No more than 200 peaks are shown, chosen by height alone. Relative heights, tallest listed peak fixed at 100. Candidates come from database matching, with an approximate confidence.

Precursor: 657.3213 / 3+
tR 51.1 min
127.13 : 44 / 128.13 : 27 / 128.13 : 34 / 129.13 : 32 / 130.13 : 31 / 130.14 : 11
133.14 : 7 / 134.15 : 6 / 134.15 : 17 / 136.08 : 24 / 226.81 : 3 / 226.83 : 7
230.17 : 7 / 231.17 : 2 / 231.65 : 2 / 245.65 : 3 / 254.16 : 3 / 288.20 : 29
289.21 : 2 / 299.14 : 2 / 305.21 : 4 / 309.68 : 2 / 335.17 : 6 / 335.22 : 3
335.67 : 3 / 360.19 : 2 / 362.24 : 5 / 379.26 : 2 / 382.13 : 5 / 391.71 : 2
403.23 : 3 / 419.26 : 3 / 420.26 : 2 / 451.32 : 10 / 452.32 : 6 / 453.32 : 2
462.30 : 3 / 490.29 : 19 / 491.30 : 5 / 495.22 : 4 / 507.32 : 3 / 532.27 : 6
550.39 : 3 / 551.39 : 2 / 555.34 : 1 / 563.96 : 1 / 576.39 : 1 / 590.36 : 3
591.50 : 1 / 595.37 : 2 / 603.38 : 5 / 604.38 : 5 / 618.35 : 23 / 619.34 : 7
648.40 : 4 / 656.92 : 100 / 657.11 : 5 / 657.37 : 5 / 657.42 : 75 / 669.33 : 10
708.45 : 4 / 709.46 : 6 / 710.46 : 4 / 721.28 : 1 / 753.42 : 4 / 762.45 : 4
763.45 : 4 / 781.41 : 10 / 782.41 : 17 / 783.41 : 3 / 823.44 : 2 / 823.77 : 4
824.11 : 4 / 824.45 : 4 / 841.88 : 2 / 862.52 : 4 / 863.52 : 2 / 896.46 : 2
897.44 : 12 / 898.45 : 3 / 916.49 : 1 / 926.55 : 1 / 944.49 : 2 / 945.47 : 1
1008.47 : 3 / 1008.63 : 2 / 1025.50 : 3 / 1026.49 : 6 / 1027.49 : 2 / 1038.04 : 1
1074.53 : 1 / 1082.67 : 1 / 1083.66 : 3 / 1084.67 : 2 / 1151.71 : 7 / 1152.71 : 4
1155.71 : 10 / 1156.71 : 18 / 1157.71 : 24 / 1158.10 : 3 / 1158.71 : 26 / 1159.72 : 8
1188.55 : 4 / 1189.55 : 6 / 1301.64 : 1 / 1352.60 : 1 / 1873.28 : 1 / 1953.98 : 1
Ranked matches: {"[TMTpro]-GQQYYEN[Deamidated]LHEDIR": "near certain, 99%"}
Molecular formula: C80[13C]7H129N21[15N]2O29
Calculated mass: 1968.9502 Da
Intensity explained: 50%
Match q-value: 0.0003
Source protein: Small ribosomal subunit protein uS3 (rpsC, Q6MJ20)
Position in protein: 26-38
Order not shown by the fragments: I12-R13
Labelled peaks: 127.13 is reporter; 128.13 is reporter; 128.13 is reporter; 129.13 is reporter; 130.13 is reporter; 130.14 is reporter; 133.14 is reporter; 134.15 is reporter; 134.15 is reporter; 136.08 is imm Y; 288.20 is y2; 289.21 is y2+i; 305.21 is intact tag; 335.17 is y5^2; 335.67 is y5^2+i; 362.24 is b1; 382.13 is internal HED; 391.71 is y6^2; 403.23 is y3; 462.30 is a2; 490.29 is b2; 491.30 is b2+i; 495.22 is internal EN[Deamidated]LH; 532.27 is y4; 590.36 is a3; 618.35 is b3; 669.33 is y5; 753.42 is a4; 781.41 is b4; 782.41 is y6; 783.41 is y6+i; 841.88 is b11^2; 897.44 is y7; 898.45 is y7+i; 916.49 is a5; 944.49 is b5; 1008.47 is y8-H2O; 1026.49 is y8; 1027.49 is y8+i; 1188.55 is b7; 1189.55 is y9; 1301.64 is b8; 1352.60 is y10

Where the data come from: The enzyme used for digestion was trypsin. The peptides were measured on Orbitrap Fusion Lumos.